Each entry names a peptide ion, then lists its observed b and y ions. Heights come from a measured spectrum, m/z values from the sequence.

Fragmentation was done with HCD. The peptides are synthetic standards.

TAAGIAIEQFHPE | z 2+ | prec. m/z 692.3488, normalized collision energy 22
173.092 230 b_2+
244.129 180 b_3+
245.113 130 y_2+
301.151 370 b_4+
382.172 140 y_3+
414.235 549 b_5+
485.272 300 b_6+
485.735 20 y_8++
529.241 110 y_4+
542.277 30 y_9++
570.788 60 y_10++
598.356 140 b_7+
606.306 280 y_11++
641.825 20 y_12++
657.299 160 y_5+
727.398 60 b_8+
786.342 440 y_6+
855.457 30 b_9+
899.426 420 y_7+
970.463 999 y_8+
1002.525 20 b_10+
1083.547 70 y_9+
1139.584 40 b_11+
1140.568 170 y_10+
1211.605 90 y_11+

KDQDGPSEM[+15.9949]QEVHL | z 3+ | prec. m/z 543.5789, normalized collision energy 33
132.102 90 y_1+
244.129 110 b_2+
269.161 999 y_2+
272.622 60 b_5++
313.169 20 y_5++
321.148 40 b_6++
364.664 50 b_7++
368.229 300 y_3+
372.188 130 b_3+
386.687 150 y_6++
429.185 20 b_8++
451.208 20 y_7++
487.215 220 b_4+
497.272 190 y_4+
502.703 20 b_9++
543.250 40 y_9++
544.236 440 b_5+
625.330 170 y_5+
641.289 60 b_6+
728.321 110 b_7+
772.366 140 y_6+
857.364 130 b_8+
901.408 30 y_7+
988.440 30 y_8+
1004.399 10 b_9+

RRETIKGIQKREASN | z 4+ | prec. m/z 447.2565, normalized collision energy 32
133.061 561 y_1+
157.108 18 b_2++
220.093 88 y_2+
221.630 70 b_3++
272.154 35 b_4++
328.696 53 b_5++
361.552 18 b_9+++
392.743 280 b_6++
404.251 35 b_10+++
421.254 175 b_7++
456.285 105 b_11+++
477.796 140 b_8++
499.299 140 b_12+++
522.978 438 b_13+++
541.825 105 b_9++
551.988 999 b_14+++
656.384 18 b_5+
704.369 105 y_6+
832.427 35 y_7+

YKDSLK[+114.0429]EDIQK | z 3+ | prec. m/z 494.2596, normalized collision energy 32
147.113 460 y_1+
275.171 220 y_2+
292.166 230 b_2+
388.255 290 y_3+
407.193 170 b_3+
425.227 70 b_6++
437.735 160 y_6++
503.282 460 y_4+
547.262 70 b_8++
595.307 50 y_9++
607.309 330 b_5+
632.325 999 y_5+
659.354 310 y_10++
874.463 250 y_6+
1093.516 60 b_8+